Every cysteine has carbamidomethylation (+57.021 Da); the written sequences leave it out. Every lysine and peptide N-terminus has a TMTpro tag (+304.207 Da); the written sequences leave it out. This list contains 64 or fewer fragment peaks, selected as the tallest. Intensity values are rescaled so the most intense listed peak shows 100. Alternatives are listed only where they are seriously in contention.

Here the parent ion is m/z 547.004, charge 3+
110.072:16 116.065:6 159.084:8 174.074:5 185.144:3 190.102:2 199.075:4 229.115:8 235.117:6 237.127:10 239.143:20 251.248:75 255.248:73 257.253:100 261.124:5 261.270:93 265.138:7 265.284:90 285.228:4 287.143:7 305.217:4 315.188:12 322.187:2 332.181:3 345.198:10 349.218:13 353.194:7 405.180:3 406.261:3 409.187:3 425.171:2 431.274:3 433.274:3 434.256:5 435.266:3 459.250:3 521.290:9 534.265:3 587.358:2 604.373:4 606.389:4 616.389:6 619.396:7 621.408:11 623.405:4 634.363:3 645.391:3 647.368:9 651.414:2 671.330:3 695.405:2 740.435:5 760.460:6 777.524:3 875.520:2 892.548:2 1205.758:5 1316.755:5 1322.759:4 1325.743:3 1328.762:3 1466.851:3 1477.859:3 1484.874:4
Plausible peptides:
1. ESILDGLKR [60%]
2. ESLIDGIKR [30%]
These differ only by I and L, which have the same mass.
Neutral mass: 1637.990 Da
Peak labels (best match):
110.072 16 none
116.065 6 none
159.084 8 none
174.074 5 none
185.144 3 none
190.102 2 none
199.075 4 none
229.115 8 none
235.117 6 none
237.127 10 none
239.143 20 none
251.248 75 none
255.248 73 none
257.253 100 none
261.124 5 none
261.270 93 none
265.138 7 none
265.284 90 none
285.228 4 none
287.143 7 none
305.217 4 none
315.188 12 none
322.187 2 none
332.181 3 none
345.198 10 none
349.218 13 none
353.194 7 none
405.180 3 none
406.261 3 a1
409.187 3 none
425.171 2 none
431.274 3 none
433.274 3 none
434.256 5 b1
435.266 3 none
459.250 3 none
521.290 9 b2
534.265 3 none
587.358 2 none
604.373 4 none
606.389 4 a3
616.389 6 none
619.396 7 none
621.408 11 none
623.405 4 none
634.363 3 b3
645.391 3 none
647.368 9 none
651.414 2 none
671.330 3 none
695.405 2 none
740.435 5 none
760.460 6 none
777.524 3 y4
875.520 2 y5-NH3
892.548 2 y5
1205.758 5 y8
1316.755 5 none
1322.759 4 none
1325.743 3 none
1328.762 3 none
1466.851 3 none
1477.859 3 none
1484.874 4 none

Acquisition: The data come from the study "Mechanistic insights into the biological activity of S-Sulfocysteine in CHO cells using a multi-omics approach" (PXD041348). Origin (species): Cricetulus griseus. Conditions of this sample: run type: fraction series; strain: CHO-K1 GS; material: cells; extract: tryptic peptides, high pH reversed-phase fraction; fraction: fraction 3. Cleavage enzyme: trypsin. Instrument: timsTOF Pro.